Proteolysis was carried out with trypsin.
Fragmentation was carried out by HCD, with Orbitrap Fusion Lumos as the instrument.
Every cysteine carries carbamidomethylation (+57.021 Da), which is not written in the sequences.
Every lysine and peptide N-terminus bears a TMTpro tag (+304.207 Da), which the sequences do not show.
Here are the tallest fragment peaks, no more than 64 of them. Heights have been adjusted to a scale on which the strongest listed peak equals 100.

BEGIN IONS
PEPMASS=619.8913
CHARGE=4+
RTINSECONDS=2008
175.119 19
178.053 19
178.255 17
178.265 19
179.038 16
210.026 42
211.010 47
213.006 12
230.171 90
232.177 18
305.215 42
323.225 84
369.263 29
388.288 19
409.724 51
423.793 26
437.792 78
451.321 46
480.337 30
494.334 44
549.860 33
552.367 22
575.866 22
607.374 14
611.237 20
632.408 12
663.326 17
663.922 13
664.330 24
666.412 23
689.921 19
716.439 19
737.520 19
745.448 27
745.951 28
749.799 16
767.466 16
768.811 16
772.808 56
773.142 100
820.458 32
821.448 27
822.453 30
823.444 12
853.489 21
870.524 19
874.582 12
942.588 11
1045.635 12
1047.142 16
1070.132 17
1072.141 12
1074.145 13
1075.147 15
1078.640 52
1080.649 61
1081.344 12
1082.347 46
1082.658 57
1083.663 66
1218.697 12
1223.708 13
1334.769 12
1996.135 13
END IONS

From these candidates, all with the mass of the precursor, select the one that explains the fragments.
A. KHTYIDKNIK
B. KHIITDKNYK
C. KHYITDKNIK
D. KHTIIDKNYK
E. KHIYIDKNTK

E; KHIYIDKNTK. A count of matched b and y ions gives 6 for A, 8 for B, 8 for C, 6 for D and 16 for E.

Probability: 99%
Fragment ions: 451.321 = y1 +K, 552.367 = y2 +T, 666.412 = y3 +N, 549.860 = y4²⁺ +K, 607.374 = y5²⁺ +D, 663.922 = y6²⁺ +I, 745.448 = y7²⁺ +Y, 870.524 = y9²⁺ +HI, 737.520 = b1 +K, 369.263 = b1²⁺, 874.582 = b2 +H, 437.792 = b2²⁺, 494.334 = b3²⁺ +I, 575.866 = b4²⁺ +Y, 632.408 = b5²⁺ +I, 689.921 = b6²⁺ +D, 305.215 = whole tag, 745.951 = y7²⁺ isotope